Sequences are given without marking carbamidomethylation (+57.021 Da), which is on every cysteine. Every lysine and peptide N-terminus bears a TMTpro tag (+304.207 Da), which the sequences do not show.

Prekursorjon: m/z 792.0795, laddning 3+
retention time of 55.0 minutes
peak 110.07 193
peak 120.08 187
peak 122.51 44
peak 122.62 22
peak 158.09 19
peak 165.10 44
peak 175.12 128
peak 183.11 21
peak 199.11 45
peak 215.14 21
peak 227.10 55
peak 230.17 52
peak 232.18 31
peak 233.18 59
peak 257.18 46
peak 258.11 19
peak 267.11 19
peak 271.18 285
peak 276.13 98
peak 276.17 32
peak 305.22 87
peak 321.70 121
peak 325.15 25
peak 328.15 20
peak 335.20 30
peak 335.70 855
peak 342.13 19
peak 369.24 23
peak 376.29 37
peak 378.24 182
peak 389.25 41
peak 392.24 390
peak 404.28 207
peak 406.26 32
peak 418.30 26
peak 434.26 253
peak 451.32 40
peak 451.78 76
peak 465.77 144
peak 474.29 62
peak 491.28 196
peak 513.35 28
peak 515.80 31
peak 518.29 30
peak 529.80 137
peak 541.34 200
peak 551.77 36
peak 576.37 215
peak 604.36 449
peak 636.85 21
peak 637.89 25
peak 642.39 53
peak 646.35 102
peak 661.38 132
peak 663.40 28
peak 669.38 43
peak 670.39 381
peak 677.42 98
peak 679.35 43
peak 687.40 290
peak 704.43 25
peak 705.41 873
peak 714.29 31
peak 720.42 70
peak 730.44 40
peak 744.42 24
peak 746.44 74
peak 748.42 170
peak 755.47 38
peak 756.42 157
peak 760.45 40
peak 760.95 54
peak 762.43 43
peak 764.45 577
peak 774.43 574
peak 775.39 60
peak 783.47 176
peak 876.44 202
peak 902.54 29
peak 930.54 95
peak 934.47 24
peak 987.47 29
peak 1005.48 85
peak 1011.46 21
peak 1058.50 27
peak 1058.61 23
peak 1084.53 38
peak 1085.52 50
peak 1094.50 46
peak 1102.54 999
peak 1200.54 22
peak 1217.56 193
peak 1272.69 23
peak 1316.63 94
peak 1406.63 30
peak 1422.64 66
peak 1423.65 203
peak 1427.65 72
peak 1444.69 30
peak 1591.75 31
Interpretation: VHEIFQVDPETEQEITR, 99%
Modified residues: only the fixed ones; Formula: C98[13C]7H165N25[15N]2O35; Calculated mass: 2373.2137 Da; Share of listed intensity explained: 51%; Cleavages seen: 16 of 16; Protein: Envoplakin (EVPL, Q92817); Protein positions: 1196-1212; Taxon: Homo sapiens; Observed mass: 2373.217 Da; Residues whose order the peaks leave open: none
Matched peaks: y1 = 175.12 | y2 = 276.17 | y3 = 389.25 | y4 = 518.29 | y5 = 646.35 | y6 = 775.39 | y7 = 876.44 | y8 = 1005.48 | y9 = 1102.54 | y9++ = 551.77 | y10 = 1217.56 | y11 = 1316.63 | y12 = 1444.69 | y13 = 1591.75 | b1 = 404.28 | b2 = 541.34 | b2++ = 271.18 | b3 = 670.39 | b3++ = 335.70 | b4 = 783.47 | b4++ = 392.24 | b5 = 930.54 | b5++ = 465.77 | b6 = 1058.61 | b6++ = 529.80 | b8 = 1272.69 | b8++ = 636.85 | y1-NH3 = 158.09 | y8-H2O = 987.47 | y9-H2O = 1084.53 | y9-NH3 = 1085.52 | y10-NH3 = 1200.54 | y12-NH3 = 1427.65 | a1 = 376.29 | a2 = 513.35 | a3 = 642.39 | a4 = 755.47 | a5 = 902.54 | int PE-CO = 199.11 | int IT = 215.14 | int PE = 227.10 | int EQ = 258.11 | int HE = 267.11 | int FQ = 276.13 | int PET = 328.15 | int DPE = 342.13 | imm(H) = 110.07 | imm(F) = 120.08 | tag ion = 305.22

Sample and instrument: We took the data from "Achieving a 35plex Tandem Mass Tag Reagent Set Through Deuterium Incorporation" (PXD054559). Species of origin: Homo sapiens. Conditions of this sample: material: cells. Enzymatic digestion was performed using trypsin. Fragment ions were generated by HCD.